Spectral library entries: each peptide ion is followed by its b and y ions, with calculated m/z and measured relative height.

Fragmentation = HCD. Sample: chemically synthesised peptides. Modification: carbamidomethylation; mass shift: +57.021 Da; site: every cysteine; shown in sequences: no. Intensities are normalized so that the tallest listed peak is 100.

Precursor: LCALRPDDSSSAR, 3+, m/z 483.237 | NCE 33
175.119:13(y1) 246.156:1(y2) 274.122:7(b2) 307.676:1(b5(2+))
333.188:2(y3) 345.159:3(b3) 417.683:2(y8(2+)) 420.220:3(y4)
495.734:6(y9(2+)) 507.252:19(y5) 552.276:17(y10(2+)) 587.794:100(y11(2+))
622.279:10(y6) 667.810:98(y12(2+)) 737.306:2(y7) 834.359:25(y8)

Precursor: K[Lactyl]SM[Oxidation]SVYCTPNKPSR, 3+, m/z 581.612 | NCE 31
175.119:20(y1) 244.153:5(y4(2+)) 262.151:1(y2) 288.155:36(b2)
311.149:5(b5(2+)) 349.701:33(y6(2+)) 359.204:48(y3) 392.681:1(b6(2+))
400.225:6(y7(2+)) 435.191:14(b3) 487.299:7(y4) 522.223:8(b4)
601.342:15(y5) 621.291:17(b5) 654.822:1(y11(2+)) 692.815:2(b11(2+))
698.394:100(y6) 784.355:3(b6) 784.858:2(b13(2+)) 799.442:29(y7)
959.473:1(y8) 1122.536:3(y9)

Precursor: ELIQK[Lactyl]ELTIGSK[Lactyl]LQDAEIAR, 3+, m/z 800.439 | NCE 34
175.119:29(y1) 243.134:25(b2) 246.156:23(y2) 356.218:6(b3)
359.240:21(y3) 484.277:4(b4) 488.283:18(y4) 514.287:2(b8(2+))
558.306:2(y9(2+)) 559.320:57(y5) 674.347:58(y6) 684.393:16(b5)
802.405:100(y7) 813.435:19(b6) 915.489:94(y8) 926.519:11(b7)
1027.567:10(b8) 1115.605:19(y9) 1140.651:3(b9) 1197.672:3(b10)
1202.638:19(y10) 1259.659:51(y11) 1372.743:8(y12) 1473.791:6(y13)
1586.875:2(y14)

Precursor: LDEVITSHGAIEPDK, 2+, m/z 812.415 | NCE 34
147.113:52(y1) 229.118:81(b2) 262.140:21(y2) 358.161:100(b3)
359.193:90(y3) 457.229:39(b4) 477.238:18(y9(2+)) 488.235:15(y4)
672.356:9(y6) 729.378:18(y7) 866.437:20(y8) 953.469:25(y9)
1023.511:12(b10) 1054.516:63(y10) 1167.600:22(y11) 1266.669:44(y12)

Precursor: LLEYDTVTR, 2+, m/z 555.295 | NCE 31
175.119:14(y1) 227.175:46(b2) 238.645:1(y4(2+)) 276.167:7(y2)
296.158:1(y5(2+)) 356.218:6(b3) 375.235:11(y3) 377.690:1(y6(2+))
476.283:25(y4) 498.753:1(y8(2+)) 519.281:1(b4) 591.310:19(y5)
754.373:53(y6) 883.416:100(y7) 996.500:20(y8)

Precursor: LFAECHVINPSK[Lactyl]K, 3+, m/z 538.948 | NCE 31
147.113:41(y1) 261.160:40(b2) 266.160:5(y4(2+)) 323.182:1(y5(2+))
332.197:1(b3) 347.229:26(y2) 429.202:1(b7(2+)) 434.261:14(y3)
497.788:21(y8(2+)) 531.314:100(y4) 645.357:29(y5) 758.441:33(y6)
857.397:1(b7) 857.509:22(y7) 994.568:18(y8) 1084.524:1(b9)

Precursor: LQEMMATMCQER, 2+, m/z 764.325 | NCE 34
175.119:36(y1) 242.150:48(b2) 371.193:37(b3) 432.220:4(y3)
592.251:15(y4) 723.291:14(y5) 824.339:46(y6) 895.376:77(y7)
1026.417:59(y8) 1157.457:49(y9) 1286.500:100(y10)

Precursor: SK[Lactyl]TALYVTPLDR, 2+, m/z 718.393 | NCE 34
175.119:36(y1) 288.155:49(b2) 290.146:2(y2) 389.203:32(b3)
403.230:1(y3) 460.240:10(b4) 500.283:31(y4) 573.324:5(b5)
601.330:36(y5) 700.399:47(y6) 736.388:2(b6) 863.462:100(y7)
976.546:55(y8) 1047.583:52(y9) 1148.631:89(y10)

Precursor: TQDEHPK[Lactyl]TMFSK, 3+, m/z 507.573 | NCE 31
147.113:89(y1) 230.114:57(b2) 234.145:78(y2) 306.125:4(b5(2+))
307.154:6(y5(2+)) 345.140:15(b3) 381.213:31(y3) 455.739:95(y7(2+))
512.254:14(y4) 524.268:32(y8(2+)) 570.753:11(b9(2+)) 588.790:30(y9(2+))
611.242:2(b5) 613.301:32(y5) 644.287:5(b10(2+)) 646.303:77(y10(2+))
710.332:16(y11(2+)) 813.417:14(y6) 908.411:4(b7) 910.470:100(y7)
1009.458:6(b8) 1047.529:3(y8)

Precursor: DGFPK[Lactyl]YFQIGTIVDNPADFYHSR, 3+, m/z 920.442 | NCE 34
175.119:63(y1) 262.151:28(y2) 320.124:27(b3) 399.210:20(y3)
496.733:23(y8(2+)) 709.342:80(y5) 824.369:37(y6) 895.406:21(y7)
992.458:100(y8) 1106.501:26(y9) 1221.528:30(y10) 1320.597:30(y11)

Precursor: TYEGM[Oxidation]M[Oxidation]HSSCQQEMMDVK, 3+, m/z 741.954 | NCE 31
147.113:56(y1) 246.181:72(y2) 265.118:100(b2) 361.208:20(y3)
394.161:23(b3) 492.249:9(y4) 623.289:46(y5) 736.766:12(b12(2+))
752.332:26(y6) 813.823:5(y13(2+)) 880.390:10(y7) 915.851:19(y15(2+))
969.344:11(b8) 1008.449:5(y8)

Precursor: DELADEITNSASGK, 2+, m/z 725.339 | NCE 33
147.113:12(y1) 204.134:7(y2) 245.077:100(b2) 291.166:18(y3)
358.161:34(b3) 362.203:13(y4) 429.198:11(b4) 449.235:14(y5)
544.225:5(b5) 563.278:15(y6) 664.326:36(y7) 777.410:18(y8)
906.453:23(y9) 1021.480:42(y10) 1092.517:43(y11) 1205.601:7(y12)